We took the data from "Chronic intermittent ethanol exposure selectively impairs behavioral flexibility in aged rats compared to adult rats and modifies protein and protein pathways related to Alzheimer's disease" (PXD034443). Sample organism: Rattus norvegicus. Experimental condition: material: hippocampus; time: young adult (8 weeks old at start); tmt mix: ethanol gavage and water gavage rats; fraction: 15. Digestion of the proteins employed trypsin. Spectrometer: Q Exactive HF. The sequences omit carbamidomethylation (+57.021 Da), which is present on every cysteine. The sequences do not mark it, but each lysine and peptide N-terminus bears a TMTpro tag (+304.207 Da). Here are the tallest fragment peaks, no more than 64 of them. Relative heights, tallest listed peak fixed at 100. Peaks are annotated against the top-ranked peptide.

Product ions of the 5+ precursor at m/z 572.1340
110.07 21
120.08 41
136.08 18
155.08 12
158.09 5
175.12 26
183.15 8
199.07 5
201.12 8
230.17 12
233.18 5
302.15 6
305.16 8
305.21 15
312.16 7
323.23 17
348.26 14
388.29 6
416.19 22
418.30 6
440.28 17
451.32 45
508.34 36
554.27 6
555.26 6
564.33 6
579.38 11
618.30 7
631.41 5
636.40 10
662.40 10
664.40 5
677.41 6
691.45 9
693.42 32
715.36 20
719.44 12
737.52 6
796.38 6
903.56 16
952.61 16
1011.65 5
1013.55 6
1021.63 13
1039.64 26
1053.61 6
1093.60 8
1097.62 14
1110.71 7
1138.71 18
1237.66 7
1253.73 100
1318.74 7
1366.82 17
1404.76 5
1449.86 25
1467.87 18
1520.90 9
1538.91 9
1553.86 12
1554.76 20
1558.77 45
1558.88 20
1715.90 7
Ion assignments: immonium F (120.08), internal PG (155.08), internal PGF (302.15), cleaved tag (305.21), internal PGFN (416.19), y1 (451.32), y2 (508.34), y3 (579.38), y4 (636.40), y5 (693.42), b1 (737.52), y7 (903.56), b3 (952.61), a4 (1011.65), b4-H2O (1021.63), b4 (1039.64), a5 (1110.71), b5 (1138.71), b6 (1253.73), y11 (1318.74), b7 (1366.82), b8-H2O (1449.86), b8 (1467.87), b9-H2O (1520.90), b9 (1538.91)
Suggested sequence: KSQSVDITAPGFNPLGGAGK
P(correct): 99%
Modified residues: only the fixed ones
Chemical formula: C109[13C]21H213N27[15N]6O37
Calculated monoisotopic mass: 2855.6327 Da
Precursor error: +0.3 ppm
Explained intensity: 55%
Source protein: Oxidation resistance protein 1 (Oxr1, A0A8I6A1T7)
Residues: 28-47
Protein's organism: Rattus norvegicus